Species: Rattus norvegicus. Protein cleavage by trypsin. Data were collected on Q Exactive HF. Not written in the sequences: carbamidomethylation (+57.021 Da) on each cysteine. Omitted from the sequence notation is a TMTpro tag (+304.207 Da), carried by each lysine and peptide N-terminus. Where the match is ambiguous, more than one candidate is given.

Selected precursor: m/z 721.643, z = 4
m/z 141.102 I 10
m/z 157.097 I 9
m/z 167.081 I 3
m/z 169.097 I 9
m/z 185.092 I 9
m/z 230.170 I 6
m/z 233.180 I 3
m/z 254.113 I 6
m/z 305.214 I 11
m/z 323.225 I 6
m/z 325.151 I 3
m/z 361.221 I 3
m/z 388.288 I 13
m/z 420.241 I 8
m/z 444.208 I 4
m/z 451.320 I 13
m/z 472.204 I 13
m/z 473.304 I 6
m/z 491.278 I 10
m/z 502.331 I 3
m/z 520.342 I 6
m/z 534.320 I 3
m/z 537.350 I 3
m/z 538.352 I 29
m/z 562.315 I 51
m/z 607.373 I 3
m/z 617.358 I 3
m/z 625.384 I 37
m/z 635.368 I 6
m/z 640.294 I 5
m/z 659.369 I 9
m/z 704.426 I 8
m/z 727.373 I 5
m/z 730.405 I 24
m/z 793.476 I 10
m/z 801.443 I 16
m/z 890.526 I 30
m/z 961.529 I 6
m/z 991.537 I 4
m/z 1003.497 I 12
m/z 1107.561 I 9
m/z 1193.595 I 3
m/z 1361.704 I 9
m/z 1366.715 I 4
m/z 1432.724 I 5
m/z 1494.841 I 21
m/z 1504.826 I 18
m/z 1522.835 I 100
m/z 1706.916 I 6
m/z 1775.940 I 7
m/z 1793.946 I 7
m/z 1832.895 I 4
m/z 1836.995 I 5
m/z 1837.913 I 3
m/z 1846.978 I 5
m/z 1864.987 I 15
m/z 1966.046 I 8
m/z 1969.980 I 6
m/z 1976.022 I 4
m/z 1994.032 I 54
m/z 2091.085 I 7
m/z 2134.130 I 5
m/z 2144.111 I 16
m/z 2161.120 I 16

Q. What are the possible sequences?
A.
1. DAAPAASDSKPSSAEPAPSSK (prob. 0.99)

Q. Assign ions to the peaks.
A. 451.32 [y1+]; 538.35 [y2+]; 625.38 [y3+]; 793.48 [y5+]; 890.53 [y6+]; 420.24 [b1+]; 491.28 [b2+]; 562.32 [b3+]; 659.37 [b4+]; 730.41 [b5+]; 801.44 [b6+]; 1003.50 [b8+]; 1522.84 [b10+]; 1706.92 [b12+]; 1793.95 [b13+]; 1864.99 [b14+]; 1994.03 [b15+]; 2091.09 [b16+]; 520.34 [y2-H2O+]; 607.37 [y3-H2O+]; 704.43 [y4-H2O+]; 1504.83 [b10-H2O+]; 1775.94 [b13-H2O+]; 1846.98 [b14-H2O+]; 1976.02 [b15-H2O+]; 2144.11 [b17-H2O+]; 534.32 [a3+]; 1494.84 [a10+]; 1837.00 [a14+]; 1966.05 [a15+]; 141.10 [internal AP-CO]; 157.10 [internal PS-CO]; 167.08 [internal PS-H2O]; 169.10 [internal AP]; 185.09 [internal PS]; 472.20 [internal PSSAE]; 617.36 [internal DSK-H2O]; 635.37 [internal DSK]; 305.21 [whole tag]

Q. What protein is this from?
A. Brain abundant, membrane attached signal protein 1 (Basp1, A0ABK0LPS0), residues 159 to 179.